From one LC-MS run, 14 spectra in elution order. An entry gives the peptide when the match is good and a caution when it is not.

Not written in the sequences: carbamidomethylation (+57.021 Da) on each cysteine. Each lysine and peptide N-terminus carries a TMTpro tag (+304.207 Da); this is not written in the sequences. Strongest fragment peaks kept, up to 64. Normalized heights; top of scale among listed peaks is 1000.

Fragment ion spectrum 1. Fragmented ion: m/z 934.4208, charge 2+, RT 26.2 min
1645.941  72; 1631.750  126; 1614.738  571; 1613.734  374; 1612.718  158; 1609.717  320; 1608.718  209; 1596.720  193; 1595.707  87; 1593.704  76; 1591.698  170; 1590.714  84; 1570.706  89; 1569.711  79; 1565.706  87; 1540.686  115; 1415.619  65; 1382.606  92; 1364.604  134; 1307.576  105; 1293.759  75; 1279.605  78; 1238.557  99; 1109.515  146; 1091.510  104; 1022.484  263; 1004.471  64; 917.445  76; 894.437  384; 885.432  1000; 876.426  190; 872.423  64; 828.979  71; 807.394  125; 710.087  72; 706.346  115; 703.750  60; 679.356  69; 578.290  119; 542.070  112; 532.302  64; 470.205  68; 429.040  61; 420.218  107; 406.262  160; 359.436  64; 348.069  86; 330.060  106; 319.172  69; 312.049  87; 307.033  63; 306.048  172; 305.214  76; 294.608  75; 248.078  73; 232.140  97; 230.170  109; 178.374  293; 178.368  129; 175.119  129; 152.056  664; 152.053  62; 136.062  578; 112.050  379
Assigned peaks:
- 885.432: prec-H3PO4++
- 1022.484: y11+
- 406.262: b1+
- 1109.515: y12+
- 1364.604: y15-H3PO4+
- 175.119: y1+
- 807.394: y9+
- 578.290: y6+
- 706.346: y8+
- 420.218: y4+
- 1307.576: y14-H3PO4+
- 1091.510: y12-H2O+
- 1238.557: y13+
- 232.140: y2+
- 1279.605: b11-H3PO4+
- 305.214: tag ion
- 917.445: y10-H2O+
- 319.172: y3+
- 1004.471: y11-H2O+
- 532.302: b3-H3PO4+
Putative IDs:
1) TGS(ph)ESSQTGASATSGR: 90%
2) TGSES(ph)SQTGASATSGR: 5%
The doubt is over which residue is modified.
Intensity explained: 30%; Protein match: Eukaryotic translation initiation factor 4B (Eif4b, Q8BGD9); Residues the ladder does not order: G2-S3, S6-Q7, G9-A10, S11-A12

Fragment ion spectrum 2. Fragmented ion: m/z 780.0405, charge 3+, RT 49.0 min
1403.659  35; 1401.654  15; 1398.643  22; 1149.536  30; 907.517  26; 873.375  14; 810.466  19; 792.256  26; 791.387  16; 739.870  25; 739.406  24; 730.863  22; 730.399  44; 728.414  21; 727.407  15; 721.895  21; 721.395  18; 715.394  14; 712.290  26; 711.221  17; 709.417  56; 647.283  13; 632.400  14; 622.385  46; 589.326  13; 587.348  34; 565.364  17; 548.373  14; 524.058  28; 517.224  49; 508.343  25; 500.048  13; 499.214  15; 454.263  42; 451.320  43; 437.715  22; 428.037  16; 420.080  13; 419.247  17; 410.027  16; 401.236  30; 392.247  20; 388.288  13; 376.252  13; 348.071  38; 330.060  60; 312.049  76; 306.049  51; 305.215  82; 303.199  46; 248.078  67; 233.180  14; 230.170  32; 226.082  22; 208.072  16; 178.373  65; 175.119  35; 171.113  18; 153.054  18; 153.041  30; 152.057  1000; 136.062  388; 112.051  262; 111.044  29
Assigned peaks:
- 305.215: tag ion
- 709.417: y5+
- 622.385: y4+
- 451.320: y1+
- 454.263: y7++
- 1149.536: b8-H3PO4+
- 907.517: y7+
- 508.343: y2+
- 392.247: b1+
- 810.466: y6+
- 565.364: y3+
- 791.387: b5-H3PO4+
- 589.326: b3-H3PO4+
Putative IDs:
1) SQS(ph)SDTEQPSPTSGGGK: 30%
2) SQSSDTEQPS(ph)PTSGGGK: 25%
3) SQSS(ph)DTEQPSPTSGGGK: 20%
4) SQSSDT(ph)EQPSPTSGGGK: 10%
The doubt is over which residue is modified.
Protein match: Eukaryotic translation initiation factor 4B (Eif4b, Q8BGD9)

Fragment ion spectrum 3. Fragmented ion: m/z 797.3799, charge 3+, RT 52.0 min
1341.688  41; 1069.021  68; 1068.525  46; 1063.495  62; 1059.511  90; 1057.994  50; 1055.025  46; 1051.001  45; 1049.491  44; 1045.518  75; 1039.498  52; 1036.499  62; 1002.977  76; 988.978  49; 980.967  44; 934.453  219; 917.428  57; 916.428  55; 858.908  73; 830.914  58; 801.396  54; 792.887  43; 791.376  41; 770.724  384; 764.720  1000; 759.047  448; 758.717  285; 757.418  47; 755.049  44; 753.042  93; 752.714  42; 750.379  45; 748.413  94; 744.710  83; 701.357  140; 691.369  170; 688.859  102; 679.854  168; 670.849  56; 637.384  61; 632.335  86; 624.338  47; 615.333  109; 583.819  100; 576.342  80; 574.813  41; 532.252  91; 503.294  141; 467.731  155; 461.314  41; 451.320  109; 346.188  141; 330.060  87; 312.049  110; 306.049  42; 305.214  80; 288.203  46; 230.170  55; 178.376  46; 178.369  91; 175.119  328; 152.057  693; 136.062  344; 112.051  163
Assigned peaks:
- 764.720: prec-H3PO4+++
- 175.119: y1+
- 934.453: b5+
- 691.369: b3+
- 679.854: y13-H3PO4++
- 467.731: b5++
- 346.188: b3++
- 503.294: y5+
- 701.357: y7-H3PO4+
- 615.333: y12-H3PO4++
- 532.252: b6++
- 1059.511: b17-H3PO4++
- 632.335: y6+
- 305.214: tag ion
- 576.342: b2+
- 1002.977: b16-H3PO4++
- 858.908: y16-H3PO4++
- 1036.499: y9-H2O+
- 1063.495: b6+
- 830.914: b12-H3PO4++
- 917.428: b5-NH3+
- 801.396: y15-H3PO4++
- 288.203: y2+
- 791.376: prec-H2O+++
- 461.314: b1+
Putative IDs:
1) RDDQDEVSSVRS(ph)EGGTIR: 80%
2) RDDQDEVSS(ph)VRSEGGTIR: 10%
3) RDDQDEVS(ph)SVRSEGGTIR: 5%
The doubt is over which residue is modified.
Protein match: La ribonucleoprotein 1B (Larp1b, F6U5V1)

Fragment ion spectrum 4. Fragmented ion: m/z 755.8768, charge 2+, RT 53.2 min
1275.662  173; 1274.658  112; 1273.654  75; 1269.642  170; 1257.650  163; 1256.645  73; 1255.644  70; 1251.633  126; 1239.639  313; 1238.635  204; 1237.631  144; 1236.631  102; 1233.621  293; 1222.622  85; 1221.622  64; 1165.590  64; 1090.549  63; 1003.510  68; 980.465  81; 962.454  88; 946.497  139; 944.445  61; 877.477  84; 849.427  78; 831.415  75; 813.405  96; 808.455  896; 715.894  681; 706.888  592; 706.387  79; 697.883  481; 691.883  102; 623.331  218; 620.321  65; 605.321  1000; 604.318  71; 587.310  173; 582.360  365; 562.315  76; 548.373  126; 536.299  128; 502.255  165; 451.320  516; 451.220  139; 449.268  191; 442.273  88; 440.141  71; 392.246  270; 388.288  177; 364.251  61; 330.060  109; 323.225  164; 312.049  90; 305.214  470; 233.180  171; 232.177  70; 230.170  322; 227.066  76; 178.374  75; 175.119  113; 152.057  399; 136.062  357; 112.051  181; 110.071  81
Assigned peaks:
- 605.321: b4-H3PO4+
- 808.455: y4+
- 706.888: prec-H3PO4++
- 451.320: y1+
- 305.214: tag ion
- 582.360: y2+
- 392.246: b1+
- 449.268: b2+
- 536.299: b3+
- 962.454: b7-H3PO4+
- 877.477: y5-H3PO4+
- 831.415: b6-H3PO4+
- 364.251: a1+
Putative IDs:
1) SGSS(ph)PEMK: 99%
Intensity explained: 38%; Protein match: Serine/arginine repetitive matrix protein 2 (Srrm2, Q8BTI8); Residues the ladder does not order: P5-E6

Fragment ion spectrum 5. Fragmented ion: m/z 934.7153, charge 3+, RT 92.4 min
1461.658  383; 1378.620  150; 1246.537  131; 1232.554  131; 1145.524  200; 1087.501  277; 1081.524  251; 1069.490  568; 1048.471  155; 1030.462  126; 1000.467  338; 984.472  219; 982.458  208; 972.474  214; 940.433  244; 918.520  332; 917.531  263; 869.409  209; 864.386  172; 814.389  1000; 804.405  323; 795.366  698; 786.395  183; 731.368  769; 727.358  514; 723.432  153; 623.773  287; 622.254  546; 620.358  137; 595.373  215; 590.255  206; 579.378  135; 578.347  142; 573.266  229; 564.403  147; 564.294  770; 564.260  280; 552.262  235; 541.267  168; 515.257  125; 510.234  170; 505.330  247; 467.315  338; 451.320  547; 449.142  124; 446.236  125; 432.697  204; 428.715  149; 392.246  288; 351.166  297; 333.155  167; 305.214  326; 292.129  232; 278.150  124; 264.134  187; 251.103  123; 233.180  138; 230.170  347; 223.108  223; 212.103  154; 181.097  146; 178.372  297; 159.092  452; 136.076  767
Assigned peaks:
- 814.389: b5+
- 564.294: b3+
- 731.368: y7-CH4SO+
- 136.076: Imm-Y
- 795.366: y7+
- 1069.490: b7-H2O+
- 622.254: y11++
- 727.358: b4+
- 159.092: Imm-W
- 1461.658: b10-H3PO4+
- 1000.467: b6+
- 305.214: tag ion
- 1087.501: b7+
- 292.129: int. YQ
- 573.266: y11-H3PO4++
- 223.108: int. YS-CO
- 972.474: a6+
- 982.458: b6-H2O+
- 590.255: y11-CH4SO++
- 432.697: y8-H3PO4++
- 1145.524: y11-H3PO4+
- 264.134: int. YQ-CO
- 786.395: a5+
- 864.386: y8-H3PO4+
- 510.234: y4+
- 1048.471: y10-H3PO4+
- 1378.620: b9+
- 1232.554: b8-H2O+
- 446.236: y4-CH4SO+
- 449.142: int. PPSS(ph)
- 251.103: int. YS
Putative IDs:
1) GSDYSWSYQT(ph)PPSS(ph)PSTTM(ox)SR: 95%
Intensity explained: 59%; Protein match: Protein MTSS 1 (Mtss1, Q8R1S4); Residues the ladder does not order: G1-D3, Y8-Q9, P11-S14, P15-T17, T18-R21

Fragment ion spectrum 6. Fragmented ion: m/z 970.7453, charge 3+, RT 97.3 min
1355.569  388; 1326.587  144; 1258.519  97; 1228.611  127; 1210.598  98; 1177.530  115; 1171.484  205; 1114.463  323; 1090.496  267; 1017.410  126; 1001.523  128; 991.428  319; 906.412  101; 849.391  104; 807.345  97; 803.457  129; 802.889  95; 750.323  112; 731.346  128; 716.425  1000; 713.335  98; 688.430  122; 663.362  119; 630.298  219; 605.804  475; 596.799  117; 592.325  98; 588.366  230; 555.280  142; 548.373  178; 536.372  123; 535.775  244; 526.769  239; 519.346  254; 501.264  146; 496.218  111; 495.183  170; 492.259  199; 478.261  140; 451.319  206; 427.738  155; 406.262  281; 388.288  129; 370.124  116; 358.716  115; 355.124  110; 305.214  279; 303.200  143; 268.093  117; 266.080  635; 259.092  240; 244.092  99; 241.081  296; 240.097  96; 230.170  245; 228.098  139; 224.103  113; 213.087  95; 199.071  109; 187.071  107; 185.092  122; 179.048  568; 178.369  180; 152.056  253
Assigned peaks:
- 716.425: b4-H3PO4+
- 266.080: y2+
- 179.048: y1+
- 1355.569: y13+
- 1114.463: y10+
- 406.262: b1+
- 305.214: tag ion
- 519.346: b2+
- 588.366: b3-H3PO4+
- 1171.484: y11+
- 803.457: b5-H3PO4+
- 1017.410: y9+
- 1258.519: y12+
Putative IDs:
1) TLS(ph)QSS(ph)ESGTLPSGPPGHTMEVSC: 45%
2) TLS(ph)QSSES(ph)GTLPSGPPGHTMEVSC: 30%
3) TLS(ph)QSSESGT(ph)LPSGPPGHTMEVSC: 10%
The doubt is over which residue is modified.
Protein match: Protein NDRG2 (Ndrg2, Q9QYG0)

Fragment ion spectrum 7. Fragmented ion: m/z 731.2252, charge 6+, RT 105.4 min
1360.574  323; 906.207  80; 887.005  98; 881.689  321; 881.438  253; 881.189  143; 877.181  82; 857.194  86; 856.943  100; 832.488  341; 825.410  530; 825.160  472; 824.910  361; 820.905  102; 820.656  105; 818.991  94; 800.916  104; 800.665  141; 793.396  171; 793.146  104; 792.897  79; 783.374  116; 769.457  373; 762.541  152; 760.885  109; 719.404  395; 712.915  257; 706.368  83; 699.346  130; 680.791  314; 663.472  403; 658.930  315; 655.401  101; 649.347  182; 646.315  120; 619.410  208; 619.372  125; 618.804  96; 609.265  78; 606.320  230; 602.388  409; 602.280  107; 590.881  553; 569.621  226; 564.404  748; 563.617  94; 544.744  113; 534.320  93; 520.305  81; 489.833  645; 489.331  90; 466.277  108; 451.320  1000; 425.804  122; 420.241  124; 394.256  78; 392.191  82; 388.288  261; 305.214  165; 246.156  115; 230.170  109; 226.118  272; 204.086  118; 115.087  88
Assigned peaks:
- 451.320: y1+
- 564.404: y2+
- 489.833: b3++
- 602.388: b5++
- 663.472: y3+
- 658.930: b6++
- 305.214: tag ion
- 762.541: y4+
- 425.804: b2++
- 887.005: b10++
Putative IDs:
1) KIQPQLPDEDGNHS(ph)DKEDEQPQVVVLK: 90%
Intensity explained: 30%; Protein match: Uncharacterized protein KIAA1143 homolog (Q8K039); Residues the ladder does not order: K1-I2, P4-Q5, P7-D10, G11-V23

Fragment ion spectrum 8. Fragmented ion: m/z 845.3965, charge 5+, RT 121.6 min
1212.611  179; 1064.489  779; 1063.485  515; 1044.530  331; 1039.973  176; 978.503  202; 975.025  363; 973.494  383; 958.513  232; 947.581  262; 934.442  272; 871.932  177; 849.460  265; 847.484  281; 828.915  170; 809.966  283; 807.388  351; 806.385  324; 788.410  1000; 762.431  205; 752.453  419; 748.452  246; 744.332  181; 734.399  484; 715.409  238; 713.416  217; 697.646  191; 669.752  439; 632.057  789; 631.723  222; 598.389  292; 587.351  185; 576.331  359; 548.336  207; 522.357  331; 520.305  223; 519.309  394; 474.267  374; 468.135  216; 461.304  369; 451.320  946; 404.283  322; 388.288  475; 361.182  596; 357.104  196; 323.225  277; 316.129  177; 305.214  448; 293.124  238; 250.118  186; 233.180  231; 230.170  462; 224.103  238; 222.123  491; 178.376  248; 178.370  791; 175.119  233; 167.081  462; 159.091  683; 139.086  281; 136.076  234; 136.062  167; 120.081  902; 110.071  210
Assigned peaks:
- 788.410: b5+
- 361.182: y3+
- 305.214: tag ion
- 752.453: b9++
- 519.309: b2+
- 973.494: y8+
- 474.267: y4+
- 975.025: b13++
- 576.331: b3+
- 1044.530: y9+
- 404.283: b1+
- 809.966: b10++
- 748.452: int. LKDS
- 715.409: y6+
- 175.119: y1+
- 958.513: b7+
- 548.336: a3+
- 587.351: y5+
- 1212.611: y11+
Putative IDs:
1) VDGPDVALKDSDQVAQS(ph)DGEES(ph)PAAEEQLLGER: 90%
Intensity explained: 30%; Protein match: Protein transport protein Sec31A (Sec31a, Q3UPL0); Residues the ladder does not order: P4-D5, V6-A7, L8-K9, S11-Q13, V14-S22, P23-A24, G31-E32

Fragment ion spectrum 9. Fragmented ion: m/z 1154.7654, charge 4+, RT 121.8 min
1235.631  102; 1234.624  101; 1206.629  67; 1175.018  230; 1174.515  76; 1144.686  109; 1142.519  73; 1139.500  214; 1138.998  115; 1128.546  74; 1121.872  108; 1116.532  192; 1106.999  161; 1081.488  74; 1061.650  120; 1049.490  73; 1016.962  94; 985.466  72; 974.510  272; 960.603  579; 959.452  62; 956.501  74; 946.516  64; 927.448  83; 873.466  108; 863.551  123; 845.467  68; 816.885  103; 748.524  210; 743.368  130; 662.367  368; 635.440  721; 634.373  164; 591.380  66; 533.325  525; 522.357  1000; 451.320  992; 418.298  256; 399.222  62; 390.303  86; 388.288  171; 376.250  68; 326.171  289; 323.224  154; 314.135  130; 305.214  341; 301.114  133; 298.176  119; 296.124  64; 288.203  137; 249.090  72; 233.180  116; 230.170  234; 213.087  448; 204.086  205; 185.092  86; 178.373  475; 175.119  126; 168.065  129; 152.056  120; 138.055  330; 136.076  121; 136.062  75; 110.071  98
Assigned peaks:
- 522.357: y2+
- 451.320: y1+
- 635.440: y3+
- 960.603: y6+
- 533.325: b2+
- 213.087: int. PD
- 662.367: b3+
- 305.214: tag ion
- 326.171: int. PDI
- 974.510: b6+
- 418.298: b1+
- 1139.500: b17++ isotope
- 748.524: y4+
- 634.373: a3+
- 301.114: int. EGN
- 743.368: b10++
- 314.135: int. TPD
- 863.551: y5+
- 136.076: Imm-Y
- 1061.650: y7+
- 1138.998: b17++
- 1144.686: y8-CH4SO+
- 873.466: b5+
- 816.885: b11++
- 1235.631: b8+ isotope
- 1234.624: b8+
- 110.071: Imm-H
- 1016.962: b15++
- 390.303: a1+
- 185.092: int. PD-CO
- 1174.515: b18++
- 956.501: b6-H2O+
- 1081.488: b16++
- 249.090: int. M(ox)T
- 845.467: a5+
- 1206.629: a8+
- 296.124: int. TPD-H2O
- 946.516: a6+
- 959.452: b14++
Putative IDs:
1) IDEPNTPYHNM(ox)IGDDEDAYSDS(ph)EGNEVM(ox)TPDILAK: 45%
2) IDEPNTPYHNM(ox)IGDDEDAYS(ph)DSEGNEVM(ox)TPDILAK: 35%
3) IDEPNTPYHNM(ox)IGDDEDAY(ph)SDSEGNEVM(ox)TPDILAK: 15%
The doubt is over which residue is modified.

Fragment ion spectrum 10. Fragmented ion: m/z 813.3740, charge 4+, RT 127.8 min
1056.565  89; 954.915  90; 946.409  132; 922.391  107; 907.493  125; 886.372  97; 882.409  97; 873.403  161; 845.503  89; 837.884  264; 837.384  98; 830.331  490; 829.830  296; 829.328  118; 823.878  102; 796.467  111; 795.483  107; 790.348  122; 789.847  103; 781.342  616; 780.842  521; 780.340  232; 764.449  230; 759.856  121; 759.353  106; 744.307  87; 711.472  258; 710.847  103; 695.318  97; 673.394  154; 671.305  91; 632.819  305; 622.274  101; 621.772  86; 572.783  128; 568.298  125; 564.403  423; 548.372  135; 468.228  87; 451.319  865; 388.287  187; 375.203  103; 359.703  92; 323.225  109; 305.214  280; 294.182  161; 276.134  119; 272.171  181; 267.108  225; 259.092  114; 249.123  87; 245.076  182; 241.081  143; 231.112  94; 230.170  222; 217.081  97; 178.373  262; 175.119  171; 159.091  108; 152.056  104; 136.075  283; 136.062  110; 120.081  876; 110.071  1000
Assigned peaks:
- 120.081: Imm-F
- 451.319: y1+
- 564.403: y2+
- 632.819: b8++
- 136.075: Imm-Y
- 305.214: tag ion
- 711.472: y3+
- 673.394: b3+
- 907.493: b5+
- 568.298: b7++
- 710.847: b10-H3PO4++
- 954.915: b14-H3PO4++
Putative IDs:
1) RPDYAPMESS(ph)DEEDEEFQFIK: 55%
2) RPDYAPMES(ph)SDEEDEEFQFIK: 45%
The doubt is over which residue is modified.
Protein match: Microfibrillar-associated protein 1A (Mfap1a, C0HKD8)

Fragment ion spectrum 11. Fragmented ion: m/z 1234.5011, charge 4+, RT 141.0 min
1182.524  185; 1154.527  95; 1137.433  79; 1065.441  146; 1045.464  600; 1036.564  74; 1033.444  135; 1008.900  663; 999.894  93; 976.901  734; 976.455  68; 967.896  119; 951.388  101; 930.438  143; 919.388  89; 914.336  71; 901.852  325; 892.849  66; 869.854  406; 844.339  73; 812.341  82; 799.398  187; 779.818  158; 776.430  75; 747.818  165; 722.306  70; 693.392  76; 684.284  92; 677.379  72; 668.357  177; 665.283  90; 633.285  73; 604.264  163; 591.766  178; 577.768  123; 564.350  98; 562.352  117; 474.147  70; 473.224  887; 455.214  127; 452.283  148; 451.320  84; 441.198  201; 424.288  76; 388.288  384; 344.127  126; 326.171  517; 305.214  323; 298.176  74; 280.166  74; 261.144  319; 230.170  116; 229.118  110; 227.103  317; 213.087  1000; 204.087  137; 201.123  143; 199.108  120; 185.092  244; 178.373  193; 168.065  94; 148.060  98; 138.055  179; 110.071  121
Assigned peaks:
- 213.087: int. PD
- 473.224: y4+
- 1008.900: b15++
- 1045.464: b6+
- 326.171: int. DLP
- 901.852: b13++
- 305.214: tag ion
- 261.144: y2+
- 227.103: int. PE
- 185.092: int. PD-CO
- 441.198: int. PEVD
- 799.398: b4+
- 1182.524: b7+
- 591.766: b7++
- 668.357: b3+
- 604.264: y5+
- 779.818: b11++
- 452.283: b1+
- 1065.441: b16++
- 201.123: int. DL-CO
- 930.438: b5+
- 455.214: y4-H2O+
- 344.127: int. MPD
- 110.071: Imm-H
- 199.108: int. PE-CO
- 562.352: int. EK
- 229.118: int. DL
- 951.388: b14++
- 148.060: y1+
- 564.350: int. KM
- 1154.527: a7+
- 999.894: b15-H2O++
- 665.283: b8++
- 424.288: a1+
- 693.392: int. EKM
- 776.430: int. KMPD
- 1036.564: y6+
- 844.339: b12++
- 677.379: int. DEK
- 722.306: b10++
- 892.849: b13-H2O++
Putative IDs:
1) FSEMMDHM(ox)GGDEDVDLPEVDGADDDSQDS(ph)DDEKMPDLE: 60%
2) FSEMMDHM(ox)GGDEDVDLPEVDGADDDS(ph)QDSDDEKMPDLE: 40%
The doubt is over which residue is modified.
Protein match: Prostaglandin E synthase 3 (Ptges3, Q9R0Q7)

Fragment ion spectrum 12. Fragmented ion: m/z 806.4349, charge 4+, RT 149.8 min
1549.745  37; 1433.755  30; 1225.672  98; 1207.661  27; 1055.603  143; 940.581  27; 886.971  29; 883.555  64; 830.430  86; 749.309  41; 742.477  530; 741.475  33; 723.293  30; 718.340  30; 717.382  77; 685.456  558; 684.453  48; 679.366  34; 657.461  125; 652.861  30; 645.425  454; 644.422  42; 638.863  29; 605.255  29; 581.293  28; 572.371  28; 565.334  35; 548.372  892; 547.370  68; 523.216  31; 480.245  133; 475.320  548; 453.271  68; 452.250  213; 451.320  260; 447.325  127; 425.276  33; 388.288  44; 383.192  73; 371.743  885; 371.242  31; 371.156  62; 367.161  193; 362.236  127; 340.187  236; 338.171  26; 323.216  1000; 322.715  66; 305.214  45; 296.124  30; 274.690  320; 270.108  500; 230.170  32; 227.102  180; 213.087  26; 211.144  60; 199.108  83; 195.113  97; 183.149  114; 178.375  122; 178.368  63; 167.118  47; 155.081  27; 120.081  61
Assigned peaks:
- 323.216: y3++
- 548.372: y2+
- 371.743: y4++
- 685.456: b4+
- 475.320: b2+
- 742.477: y4+
- 270.108: int. PGD
- 645.425: y3+
- 274.690: y2++
- 451.320: y1+
- 340.187: int. PEL
- 367.161: int. PGDP
- 227.102: int. PE
- 1055.603: b8+
- 480.245: int. PGDPL
- 447.325: a2+
- 362.236: b1+
- 657.461: a4+
- 183.149: int. IP-CO
- 1225.672: b10-H3PO4+
- 195.113: int. PP
- 199.108: int. PT
- 383.192: int. LPGD
- 453.271: int. PELL
- 883.555: b6+
- 371.156: int. PTGD
- 211.144: int. IP
- 167.118: int. PP-CO
- 305.214: tag ion
- 1549.745: b12+
- 679.366: int. PEPELL
- 572.371: b3+
- 581.293: int. PLPTGD
- 940.581: b7+
- 155.081: int. PG
- 213.087: int. DP
Putative IDs:
1) GIPLPTGDTS(ph)PEPELLPGDPLPPPK: 85%
2) GIPLPTGDT(ph)SPEPELLPGDPLPPPK: 15%
The doubt is over which residue is modified.
Intensity explained: 85%; Protein match: Eukaryotic translation initiation factor 3 subunit G (Eif3g, Q9Z1D1); Residues the ladder does not order: P5-T6, T9-E12, P13-L21

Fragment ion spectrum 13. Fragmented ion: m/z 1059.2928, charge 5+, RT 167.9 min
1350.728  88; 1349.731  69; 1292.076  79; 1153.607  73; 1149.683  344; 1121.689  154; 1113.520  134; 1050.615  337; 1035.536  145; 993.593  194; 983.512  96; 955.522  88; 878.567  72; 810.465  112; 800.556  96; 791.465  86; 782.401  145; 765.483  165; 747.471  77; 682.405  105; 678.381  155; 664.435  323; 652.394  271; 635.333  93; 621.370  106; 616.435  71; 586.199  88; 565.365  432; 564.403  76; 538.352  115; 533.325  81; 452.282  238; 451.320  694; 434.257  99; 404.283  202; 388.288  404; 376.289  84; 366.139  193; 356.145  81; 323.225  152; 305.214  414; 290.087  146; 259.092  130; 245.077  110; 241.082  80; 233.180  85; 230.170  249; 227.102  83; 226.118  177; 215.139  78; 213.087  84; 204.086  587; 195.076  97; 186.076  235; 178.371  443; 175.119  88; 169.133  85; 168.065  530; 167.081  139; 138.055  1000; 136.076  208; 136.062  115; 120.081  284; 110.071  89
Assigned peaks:
- 451.320: y1+
- 565.365: b2+
- 305.214: tag ion
- 1149.683: b8+
- 1050.615: b7+
- 664.435: b3+
- 120.081: Imm-F
- 652.394: y3+
- 452.282: b1+
- 136.076: Imm-Y
- 993.593: b6+
- 765.483: b4+
- 1121.689: a8+
- 810.465: y5+
- 621.370: int. GMK
- 1350.728: y10+ isotope
- 747.471: b4-H2O+
- 1153.607: y8+
- 878.567: b5+
- 1349.731: y10+
Putative IDs:
1) FIVTLDGVPS(ph)PPGYMS(ph)DQEEEMCFEGMKPVNQTSASNK: 65%
2) FIVTLDGVPS(ph)PPGY(ph)MSDQEEEMCFEGMKPVNQTSASNK: 20%
3) something else: 15%
The doubt is over which residue is modified.
Protein match: Zinc finger CCCH domain-containing protein 14 (Zc3h14, Q8BJ05)

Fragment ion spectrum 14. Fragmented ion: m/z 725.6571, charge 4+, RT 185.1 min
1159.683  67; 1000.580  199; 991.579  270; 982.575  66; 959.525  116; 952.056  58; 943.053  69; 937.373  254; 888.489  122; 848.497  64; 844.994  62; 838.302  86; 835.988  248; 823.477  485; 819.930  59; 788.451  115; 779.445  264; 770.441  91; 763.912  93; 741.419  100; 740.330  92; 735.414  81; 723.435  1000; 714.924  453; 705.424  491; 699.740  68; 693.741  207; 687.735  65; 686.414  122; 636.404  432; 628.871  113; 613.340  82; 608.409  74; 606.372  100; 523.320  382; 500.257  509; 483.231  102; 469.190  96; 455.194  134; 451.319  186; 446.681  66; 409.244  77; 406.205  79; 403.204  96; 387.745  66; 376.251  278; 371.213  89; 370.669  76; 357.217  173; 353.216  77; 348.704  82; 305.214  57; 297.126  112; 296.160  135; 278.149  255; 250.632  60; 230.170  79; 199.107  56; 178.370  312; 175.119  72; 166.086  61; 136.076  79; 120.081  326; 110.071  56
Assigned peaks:
- 723.435: b4+
- 500.257: y6+
- 705.424: b4-H2O+
- 823.477: y9+
- 714.924: y15-H3PO4++
- 636.404: b3+
- 523.320: b2+
- 120.081: Imm-F
- 376.251: b1+
- 991.579: y20-H3PO4++
- 779.445: y16-H3PO4++
- 278.149: int. PPT-H2O
- 835.988: y17-H3PO4++
- 1000.580: b7-H2O+
- 296.160: int. PPT
- 686.414: y14-H3PO4++
- 483.231: y6-NH3+
- 403.204: y5+
- 763.912: y15++
- 613.340: y7+
- 409.244: int. PPTL
- 608.409: a3+
- 175.119: y1+
- 943.053: y19-H3PO4++
- 250.632: y6++
- 305.214: tag ion
- 199.107: int. PT
Putative IDs:
1) AFLSPPTLLEGPLRLS(ph)PLLPGGGGR: 99%
Intensity explained: 64%; Protein match: Melanoma inhibitory activity protein 2 (Mia2, Q91ZV0); Residues the ladder does not order: P5-E10, G11-S16, P17-L18

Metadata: Sample species: Mus musculus. Mouse pancreas tissue from a KRAS G12D PanIN model was analysed to study the role of BCKDK and BCKDH complex loss in pancreatic neoplasia. Phosphopeptides were enriched and quantified with TMT 16-plex labelling. Experimental condition: material: pancreas tissue; extract: phosphopeptide enrichment (Fe-NTA). The protease used was trypsin. Instrument and fragmentation method: Orbitrap Fusion Lumos, HCD.